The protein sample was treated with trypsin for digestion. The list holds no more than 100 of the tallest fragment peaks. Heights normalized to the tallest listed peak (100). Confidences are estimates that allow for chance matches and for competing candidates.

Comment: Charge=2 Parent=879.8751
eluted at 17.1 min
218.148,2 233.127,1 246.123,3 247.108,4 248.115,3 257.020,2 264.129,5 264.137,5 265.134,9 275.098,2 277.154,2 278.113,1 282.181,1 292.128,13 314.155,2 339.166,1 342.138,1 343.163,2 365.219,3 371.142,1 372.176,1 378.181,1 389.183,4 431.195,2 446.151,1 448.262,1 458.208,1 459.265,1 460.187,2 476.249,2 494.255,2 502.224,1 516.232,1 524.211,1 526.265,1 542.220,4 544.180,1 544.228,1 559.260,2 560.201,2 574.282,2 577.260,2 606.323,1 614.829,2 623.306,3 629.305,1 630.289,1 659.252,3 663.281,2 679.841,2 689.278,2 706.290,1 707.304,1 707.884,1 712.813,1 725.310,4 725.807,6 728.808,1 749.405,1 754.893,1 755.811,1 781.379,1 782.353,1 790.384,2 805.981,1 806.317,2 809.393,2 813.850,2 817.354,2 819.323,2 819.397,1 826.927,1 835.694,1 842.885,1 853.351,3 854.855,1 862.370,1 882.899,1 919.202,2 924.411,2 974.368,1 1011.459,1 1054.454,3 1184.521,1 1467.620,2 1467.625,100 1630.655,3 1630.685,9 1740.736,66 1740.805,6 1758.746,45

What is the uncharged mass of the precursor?
In daltons, 1757.736, from (m/z − 1.00728) × 2.

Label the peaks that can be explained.
218.148 [y(2) +AK]; 365.219 [y(3) +F]; 494.255 [y(4) +E]; 623.306 [y(5) +E]; 809.393 [y(6) +W]; 924.411 [y(7) +D]; 1467.625 [y(12)]; 1630.685 [y(13) +Y]; 292.128 [b(2) +QY]; 389.183 [b(3) +P]; 577.260 [b(5) +ST]; 476.249 [y(4)-H2O]; 725.310 [y(12)-H2O²⁺]; 725.807 [y(12)-NH3²⁺]; 275.098 [b(2)-NH3]; 458.208 [b(4)-H2O]; 559.260 [b(5)-H2O]; 689.278 [b(6)-NH3]; 264.137 [a(2)]; 1758.746 [precursor]; 544.228 [internal PSTEE]; 560.201 [internal EEDW]; 659.252 [internal PSTEED]

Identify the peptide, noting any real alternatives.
{"QYPSTEEDWEEFAK": "near certain"}

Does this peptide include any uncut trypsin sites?
None.